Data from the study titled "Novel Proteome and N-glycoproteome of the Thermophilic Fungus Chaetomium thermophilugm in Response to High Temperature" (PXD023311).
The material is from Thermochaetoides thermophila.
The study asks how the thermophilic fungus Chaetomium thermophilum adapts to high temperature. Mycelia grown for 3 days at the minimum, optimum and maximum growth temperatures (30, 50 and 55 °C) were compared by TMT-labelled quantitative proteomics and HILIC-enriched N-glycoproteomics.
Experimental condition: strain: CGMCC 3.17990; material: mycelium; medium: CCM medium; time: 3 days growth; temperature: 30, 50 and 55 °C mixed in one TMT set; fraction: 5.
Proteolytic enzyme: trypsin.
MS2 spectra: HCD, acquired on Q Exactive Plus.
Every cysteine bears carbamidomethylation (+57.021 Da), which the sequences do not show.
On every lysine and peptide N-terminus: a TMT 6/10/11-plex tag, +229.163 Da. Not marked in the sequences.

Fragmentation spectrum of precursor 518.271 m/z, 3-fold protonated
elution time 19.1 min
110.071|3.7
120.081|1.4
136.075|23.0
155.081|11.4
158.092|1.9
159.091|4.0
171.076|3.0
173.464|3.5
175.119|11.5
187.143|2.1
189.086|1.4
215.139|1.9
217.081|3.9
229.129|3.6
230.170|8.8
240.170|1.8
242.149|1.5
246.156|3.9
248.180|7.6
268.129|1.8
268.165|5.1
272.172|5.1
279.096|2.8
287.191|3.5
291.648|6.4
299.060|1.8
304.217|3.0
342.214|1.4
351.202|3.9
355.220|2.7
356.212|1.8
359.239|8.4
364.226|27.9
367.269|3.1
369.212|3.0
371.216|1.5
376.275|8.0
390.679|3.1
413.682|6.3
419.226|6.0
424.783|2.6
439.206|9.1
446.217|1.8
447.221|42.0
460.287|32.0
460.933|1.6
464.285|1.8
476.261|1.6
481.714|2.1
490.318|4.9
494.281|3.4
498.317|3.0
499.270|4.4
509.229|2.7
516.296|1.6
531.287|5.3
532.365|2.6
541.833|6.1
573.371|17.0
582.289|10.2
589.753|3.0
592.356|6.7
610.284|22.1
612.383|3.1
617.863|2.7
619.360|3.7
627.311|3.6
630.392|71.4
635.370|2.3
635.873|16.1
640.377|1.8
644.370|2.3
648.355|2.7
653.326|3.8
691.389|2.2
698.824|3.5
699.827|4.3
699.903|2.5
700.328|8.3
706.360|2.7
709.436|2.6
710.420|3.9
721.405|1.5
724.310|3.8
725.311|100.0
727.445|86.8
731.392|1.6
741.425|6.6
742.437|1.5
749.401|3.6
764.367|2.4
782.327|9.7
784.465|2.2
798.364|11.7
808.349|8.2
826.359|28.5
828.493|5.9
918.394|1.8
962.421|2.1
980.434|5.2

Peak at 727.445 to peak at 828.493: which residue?
gap=101.048; residue=threonine (T); residue mass=101.048

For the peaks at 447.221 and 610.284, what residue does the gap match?
The residue matching the gap of 163.063 is tyrosine (Y), residue mass 163.063.

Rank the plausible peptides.
GCYDTPGLTIAR
Est. probability: 99%

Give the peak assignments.
136.075 (Y immonium); 155.081 (PG internal); 158.092 (y1-NH3); 175.119 (y1); 187.143 (LT-CO internal); 189.086 (DT-CO internal); 215.139 (LT internal); 217.081 (DT internal); 229.129 (y2-NH3); 230.170 (whole tag); 246.156 (y2); 268.165 (PGL internal); 279.096 (YD internal); 287.191 (b1); 342.214 (y3-NH3); 355.220 (y7-H2O^2+); 359.239 (y3); 364.226 (y7^2+); 369.212 (TPGL internal); 419.226 (a2); 447.221 (b2); 460.287 (y4); 573.371 (y5); 582.289 (a3); 610.284 (b3); 612.383 (y6-H2O); 630.392 (y6); 709.436 (y7-H2O); 710.420 (y7-NH3); 725.311 (b4); 727.445 (y7); 798.364 (a5); 808.349 (b5-H2O); 826.359 (b5); 828.493 (y8); 962.421 (b7-H2O); 980.434 (b7)

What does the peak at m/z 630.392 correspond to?
m/z: 630.392 | Ion: y6 | Description: the last 6 residues (GLTIAR), charge 1+

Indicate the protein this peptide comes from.
Argininosuccinate synthase (CTHT_0016030, G0S254, Chaetomium thermophilum), residues 303 to 314.

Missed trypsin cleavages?
No site was missed.

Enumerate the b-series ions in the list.
b1, b2, b3, b4, b5 and b7.